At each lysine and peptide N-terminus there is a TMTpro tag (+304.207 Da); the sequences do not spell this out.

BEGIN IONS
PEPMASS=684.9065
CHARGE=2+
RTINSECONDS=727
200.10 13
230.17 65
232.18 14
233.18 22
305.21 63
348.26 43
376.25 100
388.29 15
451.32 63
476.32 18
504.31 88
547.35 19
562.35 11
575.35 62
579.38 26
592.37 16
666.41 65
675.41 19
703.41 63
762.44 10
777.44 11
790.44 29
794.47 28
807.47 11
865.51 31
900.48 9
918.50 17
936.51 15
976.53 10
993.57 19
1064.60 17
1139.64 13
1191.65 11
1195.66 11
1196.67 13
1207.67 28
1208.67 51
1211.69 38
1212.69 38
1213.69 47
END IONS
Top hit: AQAQSQK
Confidence in the match: 0.99
Chemical formula: C46[13C]14H103N13[15N]4O18 | Theoretical neutral mass: 1367.8018 Da | Error: -2.5 ppm | Matched intensity: 65% | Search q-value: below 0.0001 | Source protein: Large ribosomal subunit protein eL34 (RPL34, P49207) | Residues: 109-115 | Organism: Homo sapiens
Annotated peaks:
QA internal: 200.10
cleaved tag: 305.21
a1: 348.26
b1: 376.25
y1: 451.32
a2: 476.32
b2: 504.31
a3: 547.35
y2-NH3: 562.35
b3: 575.35
y2: 579.38
y3: 666.41
a4: 675.41
b4: 703.41
a5: 762.44
y4-NH3: 777.44
b5: 790.44
y4: 794.47
y5: 865.51
b6-H2O: 900.48
b6: 918.50
y6: 993.57

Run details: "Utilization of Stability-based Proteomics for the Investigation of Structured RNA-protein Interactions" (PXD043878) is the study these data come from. In terms of species, the sample is from Homo sapiens. Sample conditions: strain: LNCaP; material: nuclear lysate. Digestion enzyme: trypsin. Measured on Orbitrap Exploris 480 (HCD).